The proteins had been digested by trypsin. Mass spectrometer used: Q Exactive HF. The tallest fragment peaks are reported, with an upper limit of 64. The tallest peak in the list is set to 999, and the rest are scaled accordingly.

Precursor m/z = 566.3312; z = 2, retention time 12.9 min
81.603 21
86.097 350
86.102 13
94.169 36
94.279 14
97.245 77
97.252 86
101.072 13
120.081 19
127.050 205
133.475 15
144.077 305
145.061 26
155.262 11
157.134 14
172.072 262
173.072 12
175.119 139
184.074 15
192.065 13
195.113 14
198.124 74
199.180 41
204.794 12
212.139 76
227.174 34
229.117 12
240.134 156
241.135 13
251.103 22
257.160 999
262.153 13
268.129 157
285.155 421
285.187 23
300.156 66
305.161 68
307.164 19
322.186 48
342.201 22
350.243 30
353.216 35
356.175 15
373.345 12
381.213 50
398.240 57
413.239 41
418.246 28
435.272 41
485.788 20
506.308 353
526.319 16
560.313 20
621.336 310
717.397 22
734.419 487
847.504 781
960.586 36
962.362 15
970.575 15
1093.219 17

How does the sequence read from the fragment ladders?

The precursor sits at m/z 566.3312 with charge 2+, so the neutral mass is 1130.648 Da.

The y series is read from the C-terminus and starts from water plus a proton (19.018):
y1 175.119: +156.101 = R
y2 322.186: +147.067 = F
y3 435.272: +113.086 = L/I
y4 506.308: +71.036 = A
y5 621.336: +115.028 = D
y6 734.419: +113.083 = L/I
y7 847.504: +113.085 = L/I
y8 960.586: +113.082 = L/I
What remains between the final y ion and the whole peptide (MH+)? 171.07 = N with the terminal +57.02

Take a proton (1.007) as the start and read the b series from the N-terminus:
b1 172.072: +171.065 = N with the terminal +57.02
b2 285.155: +113.083 = L/I
b3 398.240: +113.085 = L/I

This spectrum was matched to (cam)-NLLLDALFR, which has a computed mass of 1130.645 Da. The steps do not tell L from I, so the letters chosen there are not shown by the ladders.

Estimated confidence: 85%
Marked peaks: 257.160: a2, 847.504: y7, 734.419: y6, 285.155: b2, 506.308: y4, 86.097: Imm-L/I, 621.336: y5, 144.077: a1, 172.072: b1, 268.129: b2-NH3, 175.119: y1, 305.161: y2-NH3, 300.156: internal LDA, 398.240: b3, 381.213: b3-NH3, 322.186: y2, 435.272: y3, 199.180: internal LL-CO, 413.239: internal LLDA, 960.586: y8, 227.174: internal LL, 418.246: y3-NH3, 717.397: y6-NH3, 342.201: internal LLD, 120.081: Imm-F, 229.117: internal LD